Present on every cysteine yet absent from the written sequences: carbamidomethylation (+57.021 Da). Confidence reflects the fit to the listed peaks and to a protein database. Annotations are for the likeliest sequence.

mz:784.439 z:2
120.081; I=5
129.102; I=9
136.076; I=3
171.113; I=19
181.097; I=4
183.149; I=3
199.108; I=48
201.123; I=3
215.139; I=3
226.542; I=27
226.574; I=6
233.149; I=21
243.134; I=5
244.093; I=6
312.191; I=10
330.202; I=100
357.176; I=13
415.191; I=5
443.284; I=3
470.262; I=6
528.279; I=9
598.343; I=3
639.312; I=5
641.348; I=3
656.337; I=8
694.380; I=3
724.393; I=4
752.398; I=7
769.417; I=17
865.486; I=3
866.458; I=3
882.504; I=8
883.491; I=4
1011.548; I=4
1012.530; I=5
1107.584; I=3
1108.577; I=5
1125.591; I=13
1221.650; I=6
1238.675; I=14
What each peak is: 171.11 (PT-CO internal), 181.10 (PT-H2O internal), 199.11 (PT internal), 215.14 (y2-H2O), 233.15 (y2), 243.13 (IE internal), 244.09 (EN internal), 312.19 (y3-H2O), 330.20 (y3), 357.18 (DIQ internal), 415.19 (b4), 443.28 (y4), 470.26 (DIQI internal), 528.28 (b5), 639.31 (b6-NH3), 656.34 (b6), 752.40 (b7-NH3), 769.42 (b7), 865.49 (b8-NH3), 882.50 (b8), 1011.55 (b9), 1107.58 (b10-H2O), 1125.59 (b10), 1221.65 (b11-NH3), 1238.68 (b11)
Top hit: GNKDIQIIENIPTL 0.99
Share of listed intensity explained: 80% | Bonds covered: 9 of 13 | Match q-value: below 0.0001 | Protein's organism: Fervidobacterium pennivorans | Neutral mass: 1566.863 Da | Residues the ladder does not order: G1-D4, T13-L14

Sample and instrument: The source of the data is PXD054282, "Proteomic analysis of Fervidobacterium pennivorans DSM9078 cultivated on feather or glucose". The sample was obtained from Fervidobacterium pennivorans DSM 9078. Recorded for this sample: strain: DSM 9078; genome: CP003260. Digestion was done with trypsin. Acquired on Orbitrap Exploris 480.